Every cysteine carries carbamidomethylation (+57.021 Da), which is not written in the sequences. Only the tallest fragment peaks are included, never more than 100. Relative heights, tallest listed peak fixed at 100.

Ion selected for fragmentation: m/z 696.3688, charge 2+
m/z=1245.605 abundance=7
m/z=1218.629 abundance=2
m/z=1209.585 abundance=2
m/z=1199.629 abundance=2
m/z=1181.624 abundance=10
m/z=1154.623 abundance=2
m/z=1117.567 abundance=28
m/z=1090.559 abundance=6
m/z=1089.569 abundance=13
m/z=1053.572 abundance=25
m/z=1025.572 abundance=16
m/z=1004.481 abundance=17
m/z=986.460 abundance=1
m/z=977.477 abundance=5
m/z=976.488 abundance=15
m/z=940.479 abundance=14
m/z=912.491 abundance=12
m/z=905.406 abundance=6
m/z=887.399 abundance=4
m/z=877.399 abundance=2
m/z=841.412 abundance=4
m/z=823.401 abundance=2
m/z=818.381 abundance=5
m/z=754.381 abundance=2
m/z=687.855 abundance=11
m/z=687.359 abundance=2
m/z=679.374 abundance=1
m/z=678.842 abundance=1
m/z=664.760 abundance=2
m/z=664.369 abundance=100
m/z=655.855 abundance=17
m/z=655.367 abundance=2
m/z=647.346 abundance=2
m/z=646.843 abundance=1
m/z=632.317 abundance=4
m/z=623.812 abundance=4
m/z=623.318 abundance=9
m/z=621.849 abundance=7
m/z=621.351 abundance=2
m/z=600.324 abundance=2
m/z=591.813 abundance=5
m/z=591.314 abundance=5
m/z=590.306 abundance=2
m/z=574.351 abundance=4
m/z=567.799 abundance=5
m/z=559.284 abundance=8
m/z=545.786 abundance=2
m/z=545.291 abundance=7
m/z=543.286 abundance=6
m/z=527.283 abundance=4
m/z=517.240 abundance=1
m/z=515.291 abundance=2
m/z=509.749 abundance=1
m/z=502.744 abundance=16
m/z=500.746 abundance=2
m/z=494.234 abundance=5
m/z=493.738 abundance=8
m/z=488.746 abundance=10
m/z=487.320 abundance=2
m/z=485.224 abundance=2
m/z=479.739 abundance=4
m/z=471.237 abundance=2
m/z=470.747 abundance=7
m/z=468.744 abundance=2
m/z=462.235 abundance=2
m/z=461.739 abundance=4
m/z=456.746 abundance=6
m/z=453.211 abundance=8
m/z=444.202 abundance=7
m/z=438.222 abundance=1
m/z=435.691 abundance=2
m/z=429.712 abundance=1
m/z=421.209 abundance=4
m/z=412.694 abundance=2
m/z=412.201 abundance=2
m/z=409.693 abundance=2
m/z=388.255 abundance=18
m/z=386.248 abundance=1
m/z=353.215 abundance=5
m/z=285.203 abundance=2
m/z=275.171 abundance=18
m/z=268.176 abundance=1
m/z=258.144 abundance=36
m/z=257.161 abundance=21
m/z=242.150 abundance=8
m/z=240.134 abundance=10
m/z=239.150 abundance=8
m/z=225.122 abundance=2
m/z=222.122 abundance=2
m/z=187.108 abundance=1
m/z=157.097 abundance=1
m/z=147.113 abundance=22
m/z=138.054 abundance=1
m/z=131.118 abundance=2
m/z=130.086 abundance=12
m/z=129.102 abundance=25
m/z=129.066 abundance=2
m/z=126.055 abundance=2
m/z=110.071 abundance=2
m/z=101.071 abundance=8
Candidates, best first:
1) KREEM(+15.99)QSVLQK (almost certain, 99%)
Modified residues: oxidation on M5; Formula: C57H102N18O20S; Theoretical neutral mass: 1390.7238 Da; Precursor mass error: -0.6 ppm; Intensity explained: 71%; Cleavages seen: 8 of 10; Protein match: Large ribosomal subunit protein eL36 (MEDL_18049, A0A8S3R313); Protein positions: 133-143; Order not shown by the fragments: M5-Q6
Annotation:
101.071 → immonium Q
129.102 → y(1)-18
130.086 → y(1)-17
147.113 → y(1)
257.161 → y(2)-18
258.144 → y(2)-17
268.176 → b(2)-17
275.171 → y(2)
285.203 → b(2)
386.248 → a(3)
388.255 → y(3)
409.693 → b(6)^2
444.202 → b(7)-18^2
453.211 → b(7)^2
487.320 → y(4)
493.738 → b(8)-18^2
494.234 → b(8)-17^2
502.744 → b(8)^2
515.291 → a(4)
543.286 → b(4)
559.284 → b(9)^2
574.351 → y(5)
600.324 → y(10)-64^2
623.318 → b(10)^2
623.812 → y(10)-17^2
632.317 → y(10)^2
664.369 → parent-64^2
687.359 → parent-18^2
687.855 → parent-17^2
754.381 → b(6)-64
818.381 → b(6)
841.412 → b(7)-64
887.399 → b(7)-18
905.406 → b(7)
940.479 → b(8)-64
976.488 → a(8)
986.460 → b(8)-18
1004.481 → b(8)
1053.572 → b(9)-64
1089.569 → a(9)
1117.567 → b(9)
1181.624 → b(10)-64
1199.629 → y(10)-64
1245.605 → b(10)

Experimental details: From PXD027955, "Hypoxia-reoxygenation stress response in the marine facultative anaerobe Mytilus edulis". Organism(s): Mytilus edulis. Experimental condition: material: digestive gland mitochondria; extract: phosphoprotein enrichment; treatment: hypoxia-reoxygenation (10 min anoxia, 15 min reoxygenation). Proteolytic enzyme: trypsin. The instrument used was Q Exactive.